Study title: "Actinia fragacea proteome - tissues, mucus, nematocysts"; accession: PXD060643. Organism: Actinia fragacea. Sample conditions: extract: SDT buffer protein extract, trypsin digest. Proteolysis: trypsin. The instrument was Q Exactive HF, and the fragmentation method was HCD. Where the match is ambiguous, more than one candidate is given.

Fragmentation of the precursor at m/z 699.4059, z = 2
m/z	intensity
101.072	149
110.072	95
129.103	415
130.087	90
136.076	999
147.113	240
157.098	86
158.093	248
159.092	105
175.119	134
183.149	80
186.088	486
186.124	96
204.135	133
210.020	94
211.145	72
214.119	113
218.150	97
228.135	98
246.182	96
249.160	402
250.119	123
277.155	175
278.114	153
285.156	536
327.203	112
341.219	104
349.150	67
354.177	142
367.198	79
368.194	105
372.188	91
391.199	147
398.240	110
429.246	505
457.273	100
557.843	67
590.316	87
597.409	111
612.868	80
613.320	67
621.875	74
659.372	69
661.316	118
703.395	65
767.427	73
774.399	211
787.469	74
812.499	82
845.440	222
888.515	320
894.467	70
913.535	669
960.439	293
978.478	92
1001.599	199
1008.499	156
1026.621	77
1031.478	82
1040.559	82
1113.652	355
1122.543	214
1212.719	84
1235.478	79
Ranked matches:
* NAVSLPLLKDEAK (prob. 99%)
Elemental formula: C62H108N16O20
Bond coverage: 8 of 12
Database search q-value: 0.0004
Source protein: Purple acid phosphatase (LOC116307841, A0A6P8J307)
Residues: 147-159
Residues the ladder does not order: N1-A2, P6-L7, K9-E11
Annotation: 129.103 -> y1-H2O, 130.087 -> y1-NH3, 147.113 -> y1, 158.093 -> a2, 186.088 -> b2, 218.150 -> y2, 285.156 -> b3, 354.177 -> b4-H2O, 372.188 -> b4, 457.273 -> y8++, 590.316 -> y5, 703.395 -> y6, 913.535 -> y8, 1026.621 -> y9, 1113.652 -> y10, 1212.719 -> y11
Another precursor seems to contribute: LYNYALNDADVK (2+, m/z 699.85): 246.182 -> y2, 277.155 -> b2, 391.199 -> b3, 661.316 -> y6, 774.399 -> y7, 845.440 -> y8, 1008.499 -> y9, 1122.543 -> y10